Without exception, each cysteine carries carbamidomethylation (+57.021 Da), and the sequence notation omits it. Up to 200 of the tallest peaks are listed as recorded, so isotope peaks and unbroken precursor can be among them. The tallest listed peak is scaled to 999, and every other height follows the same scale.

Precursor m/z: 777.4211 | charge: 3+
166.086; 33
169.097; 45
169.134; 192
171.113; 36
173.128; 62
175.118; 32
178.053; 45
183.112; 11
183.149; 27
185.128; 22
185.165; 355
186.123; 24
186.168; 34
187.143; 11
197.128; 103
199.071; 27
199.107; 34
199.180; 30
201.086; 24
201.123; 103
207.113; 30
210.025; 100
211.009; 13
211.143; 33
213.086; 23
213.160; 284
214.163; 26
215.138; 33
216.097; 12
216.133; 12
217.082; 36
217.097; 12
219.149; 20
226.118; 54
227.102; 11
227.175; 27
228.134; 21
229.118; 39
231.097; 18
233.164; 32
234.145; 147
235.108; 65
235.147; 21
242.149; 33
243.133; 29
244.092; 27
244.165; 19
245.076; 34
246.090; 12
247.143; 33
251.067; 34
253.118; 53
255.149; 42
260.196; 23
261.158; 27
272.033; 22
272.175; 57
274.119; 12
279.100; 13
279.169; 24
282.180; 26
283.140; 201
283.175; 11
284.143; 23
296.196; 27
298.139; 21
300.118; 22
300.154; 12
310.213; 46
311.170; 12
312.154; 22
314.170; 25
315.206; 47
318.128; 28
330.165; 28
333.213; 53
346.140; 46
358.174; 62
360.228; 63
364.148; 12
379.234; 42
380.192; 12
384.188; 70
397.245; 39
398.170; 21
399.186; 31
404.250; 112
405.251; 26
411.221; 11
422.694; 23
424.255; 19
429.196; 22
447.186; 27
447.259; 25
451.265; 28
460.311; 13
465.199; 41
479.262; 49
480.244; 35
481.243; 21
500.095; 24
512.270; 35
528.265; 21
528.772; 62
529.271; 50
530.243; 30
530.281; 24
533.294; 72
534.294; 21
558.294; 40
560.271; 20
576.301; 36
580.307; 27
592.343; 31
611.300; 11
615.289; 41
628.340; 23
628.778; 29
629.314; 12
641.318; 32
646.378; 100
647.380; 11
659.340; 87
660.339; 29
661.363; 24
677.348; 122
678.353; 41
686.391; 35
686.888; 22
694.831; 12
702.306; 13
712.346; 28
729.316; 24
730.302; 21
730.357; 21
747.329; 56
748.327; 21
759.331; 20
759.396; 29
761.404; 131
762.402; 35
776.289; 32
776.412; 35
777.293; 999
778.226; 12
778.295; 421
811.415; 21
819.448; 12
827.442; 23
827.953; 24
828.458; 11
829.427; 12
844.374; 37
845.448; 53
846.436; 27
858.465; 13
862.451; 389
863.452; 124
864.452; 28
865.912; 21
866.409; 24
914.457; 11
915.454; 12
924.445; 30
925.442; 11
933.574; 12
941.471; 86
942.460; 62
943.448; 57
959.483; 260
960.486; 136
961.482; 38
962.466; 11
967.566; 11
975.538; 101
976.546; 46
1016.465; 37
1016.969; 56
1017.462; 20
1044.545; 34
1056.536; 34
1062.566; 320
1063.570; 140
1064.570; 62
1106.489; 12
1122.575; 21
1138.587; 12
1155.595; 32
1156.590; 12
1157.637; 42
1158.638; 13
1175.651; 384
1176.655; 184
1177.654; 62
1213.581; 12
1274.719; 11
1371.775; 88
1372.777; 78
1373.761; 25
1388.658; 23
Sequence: LVFSETPANPVLSLTDIEAVSK
Conf.: 99%
Also possible: none
Chemical formula: C105H172N24O35
Monoisotopic mass: 2329.2417 Da
Error: -0.1 ppm
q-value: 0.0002
Order not shown by the fragments: L1-V2, P7-A8, S21-K22
Peak identities: 169.10 int PA, 169.13 int PV-CO, 171.11 int AV, 173.13 int LS-CO, 183.11 int LS-H2O, 185.17 a2, 186.17 a2 isotope, 187.14 int LT-CO, 197.13 int PV, 199.07 int SE-H2O, 199.11 int TP, 201.09 int EA, 201.12 int LS, 207.11 int FS-CO, 213.09 int ET-H2O, 213.16 b2, 214.16 b2 isotope, 215.14 int LT, 216.13 y2-H2O, 217.08 int SE, 217.10 int FS-H2O, 219.15 int VF-CO, 229.12 int DI, 231.10 int ET, 234.15 y2, 235.11 int FS, 235.15 y2 isotope, 243.13 int IE, 247.14 int VF, 283.14 int PAN, 284.14 int PAN isotope, 300.12 int SET-H2O, 300.15 int EAV, 310.21 int PVL, 311.17 int NPV, 312.15 int LTD-H2O, 314.17 int IEA, 315.21 y3-H2O, 318.13 int SET, 330.17 int LTD, 333.21 y3, 346.14 int FSE-H2O, 360.23 b3, 364.15 int FSE, 380.19 int PANP, 384.19 int TPAN, 397.25 int PVLS, 399.19 int ETPA, 404.25 y4, 405.25 y4 isotope, 424.26 int NPVL, 429.20 int DIEA, 447.26 b4, 465.20 int FSET, 479.26 y9-H2O++, 533.29 y5, 534.29 y5 isotope, 558.29 b5-H2O, 576.30 b5, 592.34 int PANPVL, 646.38 y6, 647.38 y6 isotope, 659.34 b6-H2O, 660.34 b6-H2O isotope, 677.35 b6, 678.35 b6 isotope, 686.39 y13++, 686.89 y13++ isotope, 761.40 y7, 762.40 y7 isotope, 845.45 b8, 862.45 y8, 863.45 y8 isotope, 864.45 y8 2nd isotope, 941.47 b9-H2O, 942.46 b9-NH3, 959.48 b9, 960.49 b9 isotope, 961.48 b9 2nd isotope, 975.54 y9, 976.55 y9 isotope, 1056.54 b10, 1062.57 y10, 1063.57 y10 isotope, 1064.57 y10 2nd isotope, 1138.59 b11-NH3, 1155.60 b11, 1156.59 b11 isotope, 1157.64 y11-H2O, 1158.64 y11-H2O isotope, 1175.65 y11, 1176.66 y11 isotope, 1177.65 y11 2nd isotope, 1274.72 y12, 1371.78 y13, 1372.78 y13 isotope

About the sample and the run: Peptides were generated by digestion with trypsin. Measured on Q Exactive (HCD).